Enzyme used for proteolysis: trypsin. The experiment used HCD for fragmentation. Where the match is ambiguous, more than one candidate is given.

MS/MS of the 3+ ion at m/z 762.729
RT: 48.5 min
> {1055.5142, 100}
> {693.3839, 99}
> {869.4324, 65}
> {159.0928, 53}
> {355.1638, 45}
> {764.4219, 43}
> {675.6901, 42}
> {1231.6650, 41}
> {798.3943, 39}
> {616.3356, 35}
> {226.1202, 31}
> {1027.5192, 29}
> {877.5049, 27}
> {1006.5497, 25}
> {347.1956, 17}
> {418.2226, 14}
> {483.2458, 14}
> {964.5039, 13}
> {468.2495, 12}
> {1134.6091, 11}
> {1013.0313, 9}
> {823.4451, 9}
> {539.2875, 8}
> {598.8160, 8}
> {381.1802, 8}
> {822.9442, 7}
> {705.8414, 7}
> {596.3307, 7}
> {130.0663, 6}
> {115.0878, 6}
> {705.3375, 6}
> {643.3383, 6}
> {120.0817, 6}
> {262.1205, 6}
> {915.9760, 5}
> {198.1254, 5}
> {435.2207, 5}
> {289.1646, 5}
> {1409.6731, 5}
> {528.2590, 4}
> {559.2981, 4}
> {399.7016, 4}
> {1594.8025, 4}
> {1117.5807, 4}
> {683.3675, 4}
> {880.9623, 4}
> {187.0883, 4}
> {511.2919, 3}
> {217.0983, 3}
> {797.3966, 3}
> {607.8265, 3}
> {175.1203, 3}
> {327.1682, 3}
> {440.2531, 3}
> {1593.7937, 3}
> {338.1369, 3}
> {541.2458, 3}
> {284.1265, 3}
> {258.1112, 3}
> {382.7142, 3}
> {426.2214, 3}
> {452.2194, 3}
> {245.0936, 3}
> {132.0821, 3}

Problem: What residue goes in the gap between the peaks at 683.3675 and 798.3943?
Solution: Measured gap 115.0268 versus residue mass 115.0269: a match to aspartate (D).

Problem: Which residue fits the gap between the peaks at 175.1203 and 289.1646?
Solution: The gap is 114.0443, which matches asparagine (N), residue mass 114.0429.

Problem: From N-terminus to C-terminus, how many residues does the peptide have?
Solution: It contains 20 residues.

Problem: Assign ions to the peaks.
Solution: 175.1203 y1 | 289.1646 y2 | 426.2214 y3 | 483.2458 y4 | 596.3307 y5 | 693.3839 y6 | 347.1956 y6++ | 764.4219 y7 | 382.7142 y7++ | 877.5049 y8 | 1006.5497 y9 | 1134.6091 y10 | 1231.6650 y11 | 616.3356 y11++ | 418.2226 b3 | 683.3675 b6 | 798.3943 b7 | 399.7016 b7++ | 869.4324 b8 | 435.2207 b8++ | 1055.5142 b9 | 528.2590 b9++ | 1409.6731 b12 | 705.3375 b12++ | 1593.7937 b14 | 797.3966 b14++ | 1117.5807 y10-NH3 | 559.2981 y10-NH3++ | 607.8265 y11-NH3++ | 1027.5192 a9 | 198.1254 int PQ-CO | 226.1202 int PQ | 258.1112 int QE | 262.1205 int FN | 284.1265 int PAD | 355.1638 int PQE | 381.1802 int PPAD | 452.2194 int PPADA | 468.2495 int PQEL | 539.2875 int PQELA | 541.2458 int WPQE | 120.0817 Imm-F | 159.0928 Imm-W | 705.8414 b12++ iso1 | 1594.8025 b14 iso1

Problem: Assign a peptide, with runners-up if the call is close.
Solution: RFNPPADAWPQELAPIGHNR [99%]

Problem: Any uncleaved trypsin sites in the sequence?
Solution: Missed cleavages: 1; C-terminal to R1.